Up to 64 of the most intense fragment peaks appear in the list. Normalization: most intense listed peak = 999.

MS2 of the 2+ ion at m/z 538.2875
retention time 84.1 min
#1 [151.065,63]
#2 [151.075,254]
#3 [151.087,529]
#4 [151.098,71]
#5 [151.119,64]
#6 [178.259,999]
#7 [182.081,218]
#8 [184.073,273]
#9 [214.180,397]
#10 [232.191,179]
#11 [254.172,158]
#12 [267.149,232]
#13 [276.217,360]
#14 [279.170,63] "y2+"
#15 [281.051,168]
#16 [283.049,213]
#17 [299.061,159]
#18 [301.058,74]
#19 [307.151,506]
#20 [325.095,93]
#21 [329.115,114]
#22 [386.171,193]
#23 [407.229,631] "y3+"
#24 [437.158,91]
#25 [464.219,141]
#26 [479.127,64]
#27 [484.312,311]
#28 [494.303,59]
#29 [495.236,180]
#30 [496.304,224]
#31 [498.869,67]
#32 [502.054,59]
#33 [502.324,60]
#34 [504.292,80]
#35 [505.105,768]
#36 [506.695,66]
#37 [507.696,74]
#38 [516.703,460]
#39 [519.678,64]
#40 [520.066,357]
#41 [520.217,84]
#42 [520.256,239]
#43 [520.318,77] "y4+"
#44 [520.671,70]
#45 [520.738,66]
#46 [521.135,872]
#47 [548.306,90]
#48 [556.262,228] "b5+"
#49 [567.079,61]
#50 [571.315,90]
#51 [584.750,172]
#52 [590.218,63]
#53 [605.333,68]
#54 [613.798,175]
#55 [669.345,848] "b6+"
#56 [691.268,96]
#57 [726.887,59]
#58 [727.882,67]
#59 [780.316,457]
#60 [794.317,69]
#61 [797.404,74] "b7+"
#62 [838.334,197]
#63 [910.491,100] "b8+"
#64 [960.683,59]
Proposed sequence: TEPEVLQIF (90%)
Chemical formula: C50H78N10O16; Calculated monoisotopic mass: 1074.5597 Da; Precursor mass error: +0.7 ppm; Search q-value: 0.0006; Precursor neutral mass: 1074.560 Da; Order not shown by the fragments: T1-V5

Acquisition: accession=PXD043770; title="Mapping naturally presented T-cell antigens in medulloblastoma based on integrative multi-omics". The sample comes from Homo sapiens. Sample conditions: material: brain tumor tissue; clinical group: medulloblastoma; extract: HLA class I immunoprecipitation (W6/32). The peptides were analyzed without enzymatic digestion. Mass spectrometer: Orbitrap Fusion Lumos. Fragmentation method: CID.